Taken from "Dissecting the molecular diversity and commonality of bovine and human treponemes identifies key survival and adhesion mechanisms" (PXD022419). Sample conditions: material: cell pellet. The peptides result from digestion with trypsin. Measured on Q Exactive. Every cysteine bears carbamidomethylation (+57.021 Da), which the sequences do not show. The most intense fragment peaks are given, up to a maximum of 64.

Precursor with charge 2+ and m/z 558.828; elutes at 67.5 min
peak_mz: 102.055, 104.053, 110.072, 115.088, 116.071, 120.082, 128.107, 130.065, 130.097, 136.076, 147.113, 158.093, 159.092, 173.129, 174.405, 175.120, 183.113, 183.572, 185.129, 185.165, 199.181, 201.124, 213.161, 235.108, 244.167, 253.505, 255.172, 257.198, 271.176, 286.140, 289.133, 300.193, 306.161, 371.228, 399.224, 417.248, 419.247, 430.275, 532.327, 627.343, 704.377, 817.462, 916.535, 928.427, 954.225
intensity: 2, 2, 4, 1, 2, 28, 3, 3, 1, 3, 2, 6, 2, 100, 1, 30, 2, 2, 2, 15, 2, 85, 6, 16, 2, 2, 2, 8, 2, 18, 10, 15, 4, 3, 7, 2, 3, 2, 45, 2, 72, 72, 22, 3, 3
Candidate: SLVLGDLLMR
Match confidence: 0.99
Modified residues: none
Chemical formula: C49H89N13O14S
Calculated monoisotopic mass: 1115.6373 Da
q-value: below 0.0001
Precursor neutral mass: 1115.641 Da
Residues the ladder does not order: S1-L2, G5-D6
Peak annotations: y(1) (175.120) | y(2) (306.161) | y(3) (419.247) | y(4) (532.327) | y(6) (704.377) | y(7) (817.462) | y(8) (916.535) | b(2) (201.124) | b(3) (300.193) | y(1)-NH3 (158.093) | y(2)-NH3 (289.133) | b(2)-H2O (183.113) | a(2) (173.129) | internal-LV-CO (185.165) | internal-LV (213.161) | internal-LGD (286.140) | internal-LGDL (399.224) | M immonium (104.053)